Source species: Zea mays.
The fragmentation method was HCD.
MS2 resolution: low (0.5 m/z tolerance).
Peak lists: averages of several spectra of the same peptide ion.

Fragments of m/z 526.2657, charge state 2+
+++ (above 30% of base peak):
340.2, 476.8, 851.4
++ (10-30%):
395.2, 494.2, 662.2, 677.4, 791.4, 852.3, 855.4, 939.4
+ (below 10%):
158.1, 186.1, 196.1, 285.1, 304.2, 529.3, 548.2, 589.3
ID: LSTAPFMER (confidence 0.90)
Elemental formula: C46H74N12O14S
Explained intensity: 48%
Cleavages seen: 3 of 8
Order not shown by the fragments: L1-S2, T3-A4, P5-M7, E8-R9
Peak identities: 158.1 y1-NH3 | 285.1 b3-NH3 | 304.2 y2 | 340.2 y5++ | 589.3 a6 | 662.2 y5-NH3 | 851.4 y7 | 852.3 y7 isotope